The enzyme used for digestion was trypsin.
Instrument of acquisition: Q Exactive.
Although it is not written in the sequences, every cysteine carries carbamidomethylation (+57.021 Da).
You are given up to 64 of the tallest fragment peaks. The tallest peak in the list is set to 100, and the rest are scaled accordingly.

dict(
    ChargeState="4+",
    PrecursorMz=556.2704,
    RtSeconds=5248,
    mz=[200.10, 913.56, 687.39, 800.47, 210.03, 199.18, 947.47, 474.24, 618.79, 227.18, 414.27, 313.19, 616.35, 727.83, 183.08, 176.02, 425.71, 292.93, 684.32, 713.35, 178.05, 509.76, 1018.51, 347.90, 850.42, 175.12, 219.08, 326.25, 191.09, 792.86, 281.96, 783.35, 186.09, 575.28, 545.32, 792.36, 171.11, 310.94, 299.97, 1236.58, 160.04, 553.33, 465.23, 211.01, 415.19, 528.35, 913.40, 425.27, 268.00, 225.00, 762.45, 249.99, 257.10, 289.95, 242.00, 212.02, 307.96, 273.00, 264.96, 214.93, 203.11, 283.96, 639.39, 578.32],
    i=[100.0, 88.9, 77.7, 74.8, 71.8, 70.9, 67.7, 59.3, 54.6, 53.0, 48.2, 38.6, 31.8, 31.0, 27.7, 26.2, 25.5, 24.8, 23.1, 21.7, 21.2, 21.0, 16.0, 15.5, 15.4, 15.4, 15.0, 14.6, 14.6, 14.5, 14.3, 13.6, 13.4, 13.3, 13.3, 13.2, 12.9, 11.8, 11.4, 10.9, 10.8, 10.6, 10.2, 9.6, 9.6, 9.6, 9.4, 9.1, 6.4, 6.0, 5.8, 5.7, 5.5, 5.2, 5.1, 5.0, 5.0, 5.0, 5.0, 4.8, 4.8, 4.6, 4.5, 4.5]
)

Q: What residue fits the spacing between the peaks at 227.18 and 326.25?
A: The match is valine (V): gap 99.07, residue mass 99.07.

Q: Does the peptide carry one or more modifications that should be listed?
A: No, none.

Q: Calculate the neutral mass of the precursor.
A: That works out to 2221.052 Da: (m/z − 1.00728) × 4.

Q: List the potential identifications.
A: IIVAGGQESMSMAPHCQHLR
Reliability: almost certain

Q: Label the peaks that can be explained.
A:
199.18 a2
947.47 y7
474.24 y7(2+)
618.79 y10(2+)
227.18 b2
727.83 y12(2+)
425.71 y6(2+)
684.32 y11(2+)
713.35 y5
509.76 y8(2+)
1018.51 y8
850.42 y6
175.12 y1
326.25 b3
792.86 y13(2+) M+1
783.35 y13-18(2+)
186.09 internal AGG
575.28 y9(2+)
792.36 y13(2+)
1236.58 y10
553.33 y4
913.40 y16(2+)
425.27 y3
639.39 b7

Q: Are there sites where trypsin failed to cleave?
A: No site was missed.